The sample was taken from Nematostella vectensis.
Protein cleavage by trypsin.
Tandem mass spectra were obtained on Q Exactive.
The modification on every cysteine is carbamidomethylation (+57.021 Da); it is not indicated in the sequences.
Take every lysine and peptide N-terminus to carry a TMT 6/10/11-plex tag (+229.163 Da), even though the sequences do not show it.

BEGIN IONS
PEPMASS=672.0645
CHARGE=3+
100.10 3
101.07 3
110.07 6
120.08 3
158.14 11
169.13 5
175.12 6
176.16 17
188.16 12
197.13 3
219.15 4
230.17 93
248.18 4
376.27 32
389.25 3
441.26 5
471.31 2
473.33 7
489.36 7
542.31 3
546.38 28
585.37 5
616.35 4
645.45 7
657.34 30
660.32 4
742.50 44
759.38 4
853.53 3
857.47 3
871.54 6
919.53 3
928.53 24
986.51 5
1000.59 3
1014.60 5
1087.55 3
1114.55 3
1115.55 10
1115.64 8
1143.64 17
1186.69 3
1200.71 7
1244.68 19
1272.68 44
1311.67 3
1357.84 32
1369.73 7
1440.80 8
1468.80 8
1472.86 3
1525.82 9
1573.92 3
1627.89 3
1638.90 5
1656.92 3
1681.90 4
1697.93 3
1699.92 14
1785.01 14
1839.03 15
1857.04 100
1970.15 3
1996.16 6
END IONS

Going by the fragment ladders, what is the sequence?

With a charge of 3+, the precursor at m/z 672.0645 amounts to 2013.172 Da as a neutral molecule.

y fragments, read from the C-terminus, starting with one water and one proton (19.018):
y1 376.27: +357.25 = K(+229.16)
y2 489.36: +113.09 = L/I
y3 546.38: +57.02 = G
y4 645.45: +99.07 = V
y5 742.50: +97.05 = P
y6 871.54: +129.04 = E
y7 1000.59: +129.05 = E
y8 1357.84: +357.25 = K(+229.16)
y9 1472.86: +115.02 = D
y10 1573.92: +101.06 = T
How far from the last y ion to MH+? 440.26 = a mass that would fit N + P, after taking off the terminal +229.16

b-ion ladder, read starting at the N-terminus, from a single proton (1.007):
b2 441.26: +440.25 = a mass that would fit N + P, after taking off the terminal +229.16
b3 542.31: +101.05 = T
b4 657.34: +115.03 = D
b5 1014.60: +357.26 = K(+229.16)
b6 1143.64: +129.04 = E
b7 1272.68: +129.04 = E
b8 1369.73: +97.05 = P
b9 1468.80: +99.07 = V
b10 1525.82: +57.02 = G
b11 1638.90: +113.08 = L/I
Gap from the last b ion to MH+ - H2O: 357.27 = K(+229.16)

These steps get as far as {440.25}TDKEEPVGLK, leaving the gaps open. Each L may be isoleucine.

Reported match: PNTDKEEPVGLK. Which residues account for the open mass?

- [TMT6plex]-PN: calculated 440.259, observed 440.25
Peptide mass: 2013.171 Da (calculated).

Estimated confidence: 0.99
Fragment assignments: 376.27 [y1] | 489.36 [y2] | 546.38 [y3] | 645.45 [y4] | 742.50 [y5] | 871.54 [y6] | 1000.59 [y7] | 1357.84 [y8] | 1472.86 [y9] | 1573.92 [y10] | 441.26 [b2] | 542.31 [b3] | 657.34 [b4] | 1014.60 [b5] | 1143.64 [b6] | 1272.68 [b7] | 1369.73 [b8] | 1468.80 [b9] | 1525.82 [b10] | 1638.90 [b11] | 853.53 [y6-H2O] | 1115.64 [a6] | 1244.68 [a7] | 1440.80 [a9] | 616.35 [internal KEE] | 230.17 [intact tag]